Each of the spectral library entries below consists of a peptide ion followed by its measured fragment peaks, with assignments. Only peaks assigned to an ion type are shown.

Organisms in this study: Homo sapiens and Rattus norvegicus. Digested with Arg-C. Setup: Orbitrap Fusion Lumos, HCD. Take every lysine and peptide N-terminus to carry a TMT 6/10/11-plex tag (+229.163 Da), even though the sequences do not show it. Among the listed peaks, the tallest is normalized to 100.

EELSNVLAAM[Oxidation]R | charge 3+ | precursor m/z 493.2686
158.091 <5> = y1-NH3+
175.118 <18> = y1+
202.082 <5> = int. SN
230.169 <13> = whole tag
258.157 <4> = y2-CH4SO+
289.163 <4> = y5++
322.156 <4> = y2+
329.193 <16> = y3-CH4SO+
331.218 <7> = a1+
359.212 <21> = b1+
393.193 <20> = y3+
400.230 <70> = y4-CH4SO+
460.258 <14> = a2+
464.230 <54> = y4+
487.260 <3> = prec-H2O+++
488.257 <72> = b2+
513.316 <63> = y5-CH4SO+
573.341 <8> = a3+
577.314 <42> = y5+
601.340 <39> = b3+
612.383 <8> = y6-CH4SO+
660.375 <5> = a4+
670.365 <27> = b4-H2O+
676.391 <4> = y6+
688.374 <30> = b4+
774.424 <13> = a5+
784.406 <14> = b5-H2O+
802.418 <100> = b5+
884.467 <5> = b6-NH3+
901.487 <23> = b6+
Confidence in the match: very high, 99%

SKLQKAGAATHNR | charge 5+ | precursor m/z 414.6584
110.071 <43> = imm. H
175.119 <26> = y1+
213.614 <12> = y3++
230.171 <100> = whole tag
272.138 <8> = y2-NH3+
289.164 <19> = y2+
317.209 <4> = b1+
337.734 <8> = b2++
394.278 <11> = b3++
411.252 <4> = prec-NH3^5
424.960 <13> = b5+++
426.226 <23> = y3+
458.310 <9> = b4++
467.650 <21> = b7+++
491.330 <18> = b8+++
515.010 <10> = b9+++
527.274 <10> = y4+
598.315 <8> = y5+
726.365 <6> = y7+
Confidence in the match: very high, 99%

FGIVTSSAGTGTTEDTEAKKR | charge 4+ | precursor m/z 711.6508
175.119 <7> = y1+
230.170 <21> = whole tag
377.239 <7> = b1+
397.594 <7> = y6+++
434.261 <32> = b2+
480.836 <6> = y4++
519.352 <23> = a3+
547.347 <100> = b3+
595.884 <22> = y6++
599.014 <7> = y12+++
618.022 <7> = y13+++
641.691 <6> = y14+++
646.416 <66> = b4+
653.398 <8> = y7++
670.715 <5> = y15+++
707.140 <9> = prec-H2O++++
707.398 <16> = prec-NH3++++
707.647 <11> = prec-NH3++++ isotope
717.936 <8> = y8++
729.451 <12> = b5-H2O+
747.467 <25> = b5+
768.450 <15> = y9++
816.490 <11> = b6-H2O+
818.972 <10> = y10++
819.469 <13> = y10++ isotope
834.500 <13> = b6+
847.483 <37> = y11++
898.011 <18> = y12++
903.519 <16> = b7-H2O+
917.521 <9> = y13-H2O++
921.527 <10> = b7+
926.521 <50> = y13++
962.039 <18> = y14++
992.573 <8> = b8+
1005.553 <10> = y15++
1049.054 <8> = y16++
1049.584 <17> = b9+
1099.587 <5> = y17++
Confidence in the match: very high, 99%